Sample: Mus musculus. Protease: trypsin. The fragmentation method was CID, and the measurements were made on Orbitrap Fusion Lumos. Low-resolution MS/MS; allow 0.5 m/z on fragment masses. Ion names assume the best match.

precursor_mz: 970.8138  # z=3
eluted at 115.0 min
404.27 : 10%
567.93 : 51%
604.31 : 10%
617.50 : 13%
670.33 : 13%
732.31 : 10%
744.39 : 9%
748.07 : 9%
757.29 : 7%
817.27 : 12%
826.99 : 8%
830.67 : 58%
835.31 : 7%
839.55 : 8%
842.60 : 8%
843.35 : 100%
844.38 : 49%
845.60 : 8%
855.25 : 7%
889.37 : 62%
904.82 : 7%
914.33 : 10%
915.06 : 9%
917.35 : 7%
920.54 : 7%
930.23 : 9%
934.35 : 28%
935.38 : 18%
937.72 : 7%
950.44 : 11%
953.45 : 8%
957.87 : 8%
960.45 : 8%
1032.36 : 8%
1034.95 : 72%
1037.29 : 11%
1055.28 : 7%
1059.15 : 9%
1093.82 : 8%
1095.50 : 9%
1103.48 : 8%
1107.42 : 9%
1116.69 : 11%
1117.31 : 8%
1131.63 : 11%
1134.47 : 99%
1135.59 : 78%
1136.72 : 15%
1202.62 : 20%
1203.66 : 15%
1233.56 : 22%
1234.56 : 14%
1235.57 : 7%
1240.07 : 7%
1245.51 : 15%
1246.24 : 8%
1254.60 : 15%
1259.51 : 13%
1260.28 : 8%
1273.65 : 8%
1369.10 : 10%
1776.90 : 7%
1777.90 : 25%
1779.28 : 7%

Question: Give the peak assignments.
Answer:
404.27	y4
604.31	y6
732.31	y8
950.44	y9
1037.29	y10
1134.47	y11
567.93	y11²⁺
1233.56	y12
617.50	y12²⁺
1034.95	y20²⁺
744.39	b4
843.35	b5
1202.62	b8
1259.51	b9
839.55	b13²⁺
1776.90	b14
889.37	b14²⁺
937.72	b15²⁺
1254.60	b21²⁺
1369.10	b24²⁺
830.67	b13-H2O²⁺
1245.51	b21-H2O²⁺ or b21-NH3²⁺
844.38	b5 isotope
1135.59	y11 isotope
1203.66	b8 isotope
1234.56	y12 isotope

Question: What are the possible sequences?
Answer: (+229.16)-QAEWVPDFGPSSFVPSW(+31.99)GATVTGAR - probable, 90%

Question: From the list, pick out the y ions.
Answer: y4, y6, y8, y9, y10, y11, y12 and y20.